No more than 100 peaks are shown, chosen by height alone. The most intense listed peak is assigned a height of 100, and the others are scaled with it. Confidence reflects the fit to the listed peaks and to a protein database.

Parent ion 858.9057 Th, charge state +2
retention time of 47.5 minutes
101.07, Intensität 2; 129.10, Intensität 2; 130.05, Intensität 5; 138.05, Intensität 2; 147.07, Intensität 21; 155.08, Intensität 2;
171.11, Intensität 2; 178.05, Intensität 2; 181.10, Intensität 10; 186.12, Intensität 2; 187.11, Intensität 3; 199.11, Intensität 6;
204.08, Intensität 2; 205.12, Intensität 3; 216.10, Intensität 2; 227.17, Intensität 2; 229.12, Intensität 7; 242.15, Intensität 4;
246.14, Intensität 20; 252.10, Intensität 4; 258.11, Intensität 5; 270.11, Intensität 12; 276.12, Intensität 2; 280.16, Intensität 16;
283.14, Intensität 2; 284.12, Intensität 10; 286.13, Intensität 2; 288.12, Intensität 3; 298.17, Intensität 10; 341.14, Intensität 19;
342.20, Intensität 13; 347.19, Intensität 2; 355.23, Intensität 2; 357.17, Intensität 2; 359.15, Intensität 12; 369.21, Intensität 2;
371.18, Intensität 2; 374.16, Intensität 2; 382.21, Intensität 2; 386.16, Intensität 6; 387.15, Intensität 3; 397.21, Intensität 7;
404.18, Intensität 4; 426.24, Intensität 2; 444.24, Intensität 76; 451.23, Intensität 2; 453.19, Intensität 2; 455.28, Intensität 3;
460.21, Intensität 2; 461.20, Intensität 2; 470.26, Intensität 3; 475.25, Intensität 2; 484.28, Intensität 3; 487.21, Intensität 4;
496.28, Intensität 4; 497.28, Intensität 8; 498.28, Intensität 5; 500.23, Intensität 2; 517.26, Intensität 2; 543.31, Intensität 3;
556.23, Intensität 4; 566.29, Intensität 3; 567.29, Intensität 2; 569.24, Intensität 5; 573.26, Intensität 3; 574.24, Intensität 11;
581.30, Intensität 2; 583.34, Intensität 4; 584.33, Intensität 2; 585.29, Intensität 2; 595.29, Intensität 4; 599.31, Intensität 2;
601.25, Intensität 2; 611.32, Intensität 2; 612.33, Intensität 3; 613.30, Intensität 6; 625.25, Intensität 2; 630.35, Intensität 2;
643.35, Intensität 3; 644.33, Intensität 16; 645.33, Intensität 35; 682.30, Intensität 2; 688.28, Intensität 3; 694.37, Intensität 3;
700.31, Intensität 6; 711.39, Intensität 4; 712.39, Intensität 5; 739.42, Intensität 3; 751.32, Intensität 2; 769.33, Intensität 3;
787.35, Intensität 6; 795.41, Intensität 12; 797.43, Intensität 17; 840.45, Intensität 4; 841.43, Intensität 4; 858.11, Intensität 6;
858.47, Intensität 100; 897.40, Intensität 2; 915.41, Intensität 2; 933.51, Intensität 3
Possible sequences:
1. (+42.01)-ASSAQSSGSSGGPAVPTVQ, probability 99%
Modified residues: acetylation on the N-terminus
Monoisotopic mass: 1715.7962 Da
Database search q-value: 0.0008
Measured neutral mass: 1715.797 Da
Order taken from the database: A1-S3, S7-G12, P13-A14
Matched peaks: y1-NH3+ = 130.05, y1+ = 147.07, y2-NH3+ = 229.12, y2+ = 246.14, b3-H2O+ = 270.11, internal VPT-H2O = 280.16, internal GGPA = 283.14, b3+ = 288.12, internal VPT = 298.17, b4-H2O+ = 341.14, y3+ = 347.19, b4+ = 359.15, internal AVPT = 369.21, y4-H2O+ = 426.24, y4+ = 444.24, b5+ = 487.21, y5+ = 543.31, b6-H2O+ = 556.23, b6+ = 574.24, y7-NH3+ = 694.37, y7+ = 711.39

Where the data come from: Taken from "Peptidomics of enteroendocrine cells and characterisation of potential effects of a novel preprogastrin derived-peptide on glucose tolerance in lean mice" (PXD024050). Origin (species): Mus musculus. Measurement was carried out with no protease digestion. The instrument was Q Exactive.